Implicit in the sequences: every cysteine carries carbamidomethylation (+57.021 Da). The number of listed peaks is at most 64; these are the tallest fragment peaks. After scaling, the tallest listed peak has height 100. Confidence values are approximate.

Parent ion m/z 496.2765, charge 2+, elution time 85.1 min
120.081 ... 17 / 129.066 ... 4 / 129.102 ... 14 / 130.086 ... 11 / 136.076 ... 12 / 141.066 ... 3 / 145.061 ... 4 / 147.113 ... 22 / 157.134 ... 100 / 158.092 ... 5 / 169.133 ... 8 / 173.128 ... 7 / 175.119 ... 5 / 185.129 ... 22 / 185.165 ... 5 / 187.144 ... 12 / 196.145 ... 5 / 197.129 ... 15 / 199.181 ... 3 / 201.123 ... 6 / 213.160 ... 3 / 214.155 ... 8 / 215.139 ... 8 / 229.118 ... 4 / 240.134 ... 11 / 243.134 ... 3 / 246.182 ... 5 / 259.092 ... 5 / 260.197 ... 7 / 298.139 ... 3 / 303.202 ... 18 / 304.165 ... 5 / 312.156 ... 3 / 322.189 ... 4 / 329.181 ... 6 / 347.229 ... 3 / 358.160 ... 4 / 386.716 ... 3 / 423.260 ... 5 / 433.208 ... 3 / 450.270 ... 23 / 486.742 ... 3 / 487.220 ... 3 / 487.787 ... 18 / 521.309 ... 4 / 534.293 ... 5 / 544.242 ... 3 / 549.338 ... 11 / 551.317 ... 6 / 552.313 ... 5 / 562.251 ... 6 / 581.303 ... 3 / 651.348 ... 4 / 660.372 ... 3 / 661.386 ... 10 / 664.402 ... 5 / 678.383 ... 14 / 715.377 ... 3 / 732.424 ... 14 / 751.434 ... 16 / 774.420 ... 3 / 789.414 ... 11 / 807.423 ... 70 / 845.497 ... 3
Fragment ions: 157.134 a2; 807.423 y7; 450.270 y4; 185.129 b2; 147.113 y1; 303.202 y3; 120.081 imm F; 678.383 y6; 129.102 y1-H2O; 549.338 y5; 130.086 y1-NH3; 789.414 y7-H2O; 215.139 IE-CO internal; 201.123 EV-CO internal; 259.092 EE internal; 246.182 y2; 304.165 VFG internal; 358.160 EEV internal; 229.118 EV internal; 243.134 IE internal; 433.208 EVFG internal; 660.372 y6-H2O
What it could be:
* AIEEVFGVK (confidence 99%)
Modified residues: none | Formula: C46H74N10O14 | Calculated monoisotopic mass: 990.5386 Da | Mass error: -0.2 ppm | Backbone bonds with an ion: 7 of 8 | Measured neutral mass: 990.538 Da | Residues whose order the peaks leave open: A1-I2

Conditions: Experimental condition: organism: human gut microbiota; material: fecal microbes (stool). Protein cleavage by trypsin. Instrument: Orbitrap Fusion; fragmentation: HCD.